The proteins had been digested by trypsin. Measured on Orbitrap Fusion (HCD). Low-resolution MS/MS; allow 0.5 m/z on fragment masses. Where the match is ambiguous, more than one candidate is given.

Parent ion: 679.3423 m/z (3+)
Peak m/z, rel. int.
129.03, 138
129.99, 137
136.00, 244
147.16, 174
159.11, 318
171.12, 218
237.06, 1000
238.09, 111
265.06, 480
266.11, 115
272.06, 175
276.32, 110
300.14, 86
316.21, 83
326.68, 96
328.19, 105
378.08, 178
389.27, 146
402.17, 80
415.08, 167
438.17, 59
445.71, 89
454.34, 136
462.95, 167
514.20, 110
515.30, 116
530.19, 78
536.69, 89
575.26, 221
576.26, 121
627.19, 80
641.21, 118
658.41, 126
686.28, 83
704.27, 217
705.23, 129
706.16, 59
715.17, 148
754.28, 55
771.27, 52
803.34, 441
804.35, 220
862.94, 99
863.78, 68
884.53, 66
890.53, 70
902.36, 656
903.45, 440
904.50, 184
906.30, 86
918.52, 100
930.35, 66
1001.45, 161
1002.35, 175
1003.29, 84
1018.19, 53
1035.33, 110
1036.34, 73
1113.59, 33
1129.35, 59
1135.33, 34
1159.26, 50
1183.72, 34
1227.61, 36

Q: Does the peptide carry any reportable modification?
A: No, nothing to report.

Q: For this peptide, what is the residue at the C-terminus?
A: Lysine, K.

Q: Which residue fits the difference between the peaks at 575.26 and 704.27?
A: The two peaks differ by 129.01; this matches glutamate (E), residue mass 129.04.

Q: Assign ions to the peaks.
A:
237.06 → a2
902.36 → y7
265.06 → b2
803.34 → y6
903.45 → y7+i
159.11 → immonium W
136.00 → immonium Y
575.26 → y4
804.35 → y6+i
704.27 → y5
378.08 → b3
147.16 → y1
1001.45 → y8
389.27 → y3
129.03 → y1-H2O
705.23 → y5+i
1035.33 → b8
686.28 → y5-H2O
402.17 → y6²⁺
1036.34 → b8+i
884.53 → y7-H2O

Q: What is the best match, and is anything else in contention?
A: TYLWDNNQVVVEWLEK
Certainty: 0.99

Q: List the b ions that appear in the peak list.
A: b2, b3 and b8.

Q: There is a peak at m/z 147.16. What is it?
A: For m/z 147.16, the assignment is y1: the last residue (K), charge 1+.

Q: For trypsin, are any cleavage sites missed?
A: Count: 0.